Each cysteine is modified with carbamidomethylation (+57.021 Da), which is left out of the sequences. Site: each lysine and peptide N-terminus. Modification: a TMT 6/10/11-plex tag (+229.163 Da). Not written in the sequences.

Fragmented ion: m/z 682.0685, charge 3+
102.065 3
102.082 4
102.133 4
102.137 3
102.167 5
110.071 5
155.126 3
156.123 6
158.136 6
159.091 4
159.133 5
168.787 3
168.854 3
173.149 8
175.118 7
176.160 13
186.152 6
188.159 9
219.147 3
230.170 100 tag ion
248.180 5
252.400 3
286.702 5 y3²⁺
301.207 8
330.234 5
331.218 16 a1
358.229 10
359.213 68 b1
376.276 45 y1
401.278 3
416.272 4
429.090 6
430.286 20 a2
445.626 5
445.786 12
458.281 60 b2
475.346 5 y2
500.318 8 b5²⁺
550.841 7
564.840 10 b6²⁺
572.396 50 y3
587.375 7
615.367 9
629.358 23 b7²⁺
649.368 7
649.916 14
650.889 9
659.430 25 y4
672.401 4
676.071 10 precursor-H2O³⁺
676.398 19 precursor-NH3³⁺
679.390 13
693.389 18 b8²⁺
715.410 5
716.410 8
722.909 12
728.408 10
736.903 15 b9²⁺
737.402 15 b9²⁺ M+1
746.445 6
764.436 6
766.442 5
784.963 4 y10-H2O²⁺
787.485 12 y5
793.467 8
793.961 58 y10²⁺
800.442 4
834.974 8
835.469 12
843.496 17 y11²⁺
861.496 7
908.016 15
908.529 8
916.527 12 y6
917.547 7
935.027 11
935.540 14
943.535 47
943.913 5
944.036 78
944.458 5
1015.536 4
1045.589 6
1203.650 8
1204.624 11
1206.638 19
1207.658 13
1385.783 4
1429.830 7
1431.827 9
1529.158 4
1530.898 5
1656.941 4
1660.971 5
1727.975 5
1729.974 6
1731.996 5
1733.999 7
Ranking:
1. EVPSKEEQSPVK, near certain, 99%
Chemical formula: C82[13C]12H157N18[15N]3O28
Monoisotopic mass: 2043.1821 Da
Intensity explained: 49%
Backbone bonds with an ion: 9 of 11
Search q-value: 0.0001
Source protein: Microtubule-associated protein 1B (Map1b, P15205)
Protein's organism: Rattus norvegicus
Order not shown by the fragments: P3-K5

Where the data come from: Sampled organism(s): Rattus norvegicus. The study asks how glucose stimulation changes protein phosphorylation and kinase activity over time in insulin-secreting rat beta-cells. INS-1E cells were exposed to high glucose (16.7 mM) or kept at low glucose (2.5 mM) for 5, 30 and 60 min. Samples were TMT10plex-multiplexed, so each run holds several conditions, and both phospho-enriched and non-enriched fractions were analysed. RIPA lysis, TCEP reduction, iodoacetamide alkylation, methanol/chloroform precipitation, trypsin/LysC digestion, TMT10plex labelling and pooling, TiO2 phosphopeptide enrichment; nano RP-LC MS/MS on an LTQ Orbitrap Elite with C18 PepMap columns. Recorded for this sample: strain: INS-1E; material: cell lysate; medium: Krebs-Ringer bicarbonate HEPES buffer; multiplexed conditions: high glucose 16.7 mM and low glucose 2.5 mM at 5, 30 and 60 min. Protease: trypsin. Instrument of acquisition: LTQ Orbitrap Elite.